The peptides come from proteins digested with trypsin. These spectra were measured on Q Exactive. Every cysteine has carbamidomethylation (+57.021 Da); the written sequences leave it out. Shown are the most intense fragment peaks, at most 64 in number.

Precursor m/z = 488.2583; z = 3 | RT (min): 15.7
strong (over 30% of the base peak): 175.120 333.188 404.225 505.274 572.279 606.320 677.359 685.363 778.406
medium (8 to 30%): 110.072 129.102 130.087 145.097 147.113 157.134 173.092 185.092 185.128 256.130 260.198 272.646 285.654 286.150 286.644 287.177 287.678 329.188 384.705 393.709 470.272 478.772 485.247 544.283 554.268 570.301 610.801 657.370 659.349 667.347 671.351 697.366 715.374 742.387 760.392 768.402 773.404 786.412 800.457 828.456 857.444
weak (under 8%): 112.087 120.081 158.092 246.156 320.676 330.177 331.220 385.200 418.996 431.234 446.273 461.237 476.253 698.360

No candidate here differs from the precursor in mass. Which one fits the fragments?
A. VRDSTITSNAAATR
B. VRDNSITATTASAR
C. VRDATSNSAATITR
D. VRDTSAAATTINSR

Answer: B
The counts of b and y ions that match are 2 for A, 15 for B, 1 for C and 2 for D.

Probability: 0.99
Fragment assignments: 572.279 b5 | 606.320 y6 | 505.274 y5 | 778.406 y8 | 404.225 y4 | 175.120 y1 | 677.359 y7 | 685.363 b6 | 333.188 y3 | 554.268 b5-H2O | 544.283 a5 | 657.370 a6 | 760.392 y8-H2O | 145.097 internal TA-CO | 393.709 b7²⁺ | 768.402 b7-H2O | 173.092 internal TA | 857.444 b8 | 786.412 b7 | 659.349 y7-H2O | 286.644 b5²⁺ | 485.247 b4 | 384.705 b7-H2O²⁺ | 667.347 b6-H2O | 158.092 y1-NH3 | 330.177 y7-H2O²⁺ | 112.087 R-NH3 immonium | 385.200 b7-NH3²⁺ | 246.156 y2